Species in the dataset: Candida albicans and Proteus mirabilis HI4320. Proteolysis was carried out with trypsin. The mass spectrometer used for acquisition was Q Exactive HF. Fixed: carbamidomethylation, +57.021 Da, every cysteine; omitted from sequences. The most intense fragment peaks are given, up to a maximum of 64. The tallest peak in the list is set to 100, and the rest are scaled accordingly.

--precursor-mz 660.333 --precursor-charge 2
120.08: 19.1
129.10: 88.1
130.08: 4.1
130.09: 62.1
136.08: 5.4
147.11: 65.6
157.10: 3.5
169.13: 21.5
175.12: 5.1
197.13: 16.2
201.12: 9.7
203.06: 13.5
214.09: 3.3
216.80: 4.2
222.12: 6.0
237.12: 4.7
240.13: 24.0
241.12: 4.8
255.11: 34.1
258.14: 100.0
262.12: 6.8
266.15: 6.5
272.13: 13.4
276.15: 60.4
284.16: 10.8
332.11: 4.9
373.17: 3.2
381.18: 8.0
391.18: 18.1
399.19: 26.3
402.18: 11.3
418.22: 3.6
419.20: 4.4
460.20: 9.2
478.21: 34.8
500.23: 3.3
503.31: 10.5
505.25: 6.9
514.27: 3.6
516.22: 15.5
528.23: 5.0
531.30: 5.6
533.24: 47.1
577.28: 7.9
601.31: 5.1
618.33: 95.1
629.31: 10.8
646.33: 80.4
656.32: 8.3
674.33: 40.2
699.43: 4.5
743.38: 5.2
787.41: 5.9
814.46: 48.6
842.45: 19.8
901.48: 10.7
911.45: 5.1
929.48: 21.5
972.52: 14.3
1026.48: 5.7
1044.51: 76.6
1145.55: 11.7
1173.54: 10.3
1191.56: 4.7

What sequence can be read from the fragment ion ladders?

Converting the precursor at m/z 660.333 (2+) to neutral mass gives 1318.651 Da.

y ions: C-terminus first, starting mass water plus a proton (19.018):
y1 147.11: +128.09 = K
y2 276.15: +129.04 = E
y3 391.18: +115.03 = D
y4 478.21: +87.03 = S
y5 577.28: +99.07 = V
y6 674.33: +97.05 = P
y7 787.41: +113.08 = L/I
Difference between MH+ and the last y ion: 532.25 = a gap of unknown composition

b series, N-terminal end first, starting from the mass of a proton (1.007):
b2 272.13: +271.12 = a gap that could be D + R
b3 419.20: +147.07 = F
b4 533.24: +114.04 = N
b5 646.33: +113.09 = L/I
b6 743.38: +97.05 = P
b7 842.45: +99.07 = V
b8 929.48: +87.03 = S
b9 1044.51: +115.03 = D
b10 1173.54: +129.03 = E
Difference between MH+ less water and the last b ion: 128.11 = K

Combined: (271.12 Da)FNLPVSDEK. These steps give only the mass of each gap. L stands for leucine or isoleucine, which have the same mass.

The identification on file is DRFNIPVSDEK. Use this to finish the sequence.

271.12: DR, 271.128 by calculation
Whole peptide: calculated 1318.652 Da, measured 1318.651.

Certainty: firm, 99%
Peak annotations: 258.14 [y2-H2O], 618.33 [a5], 129.10 [y1-H2O], 646.33 [b5], 1044.51 [b9], 147.11 [y1], 130.09 [y1-NH3], 276.15 [y2], 814.46 [a7], 533.24 [b4], 674.33 [y6], 478.21 [y4], 255.11 [b2-NH3], 399.19 [int PVSD], 169.13 [int PV-CO], 929.48 [b8], 842.45 [b7], 120.08 [imm(F)], 391.18 [y3], 197.13 [int PV], 516.22 [b4-NH3], 203.06 [int SD], 272.13 [b2], 1145.55 [a10], 402.18 [b3-NH3], 629.31 [b5-NH3], 284.16 [int PVS], 901.48 [a8], 1173.54 [b10], 460.20 [y4-H2O], 656.32 [y6-H2O], 577.28 [y5], 505.25 [a4], 262.12 [int FN], 266.15 [int PVS-H2O], 787.41 [y7], 531.30 [int RFNI], 743.38 [b6], 528.23 [int PVSDE], 332.11 [int SDE], 419.20 [b3], 418.22 [int RFN], 373.17 [y3-H2O]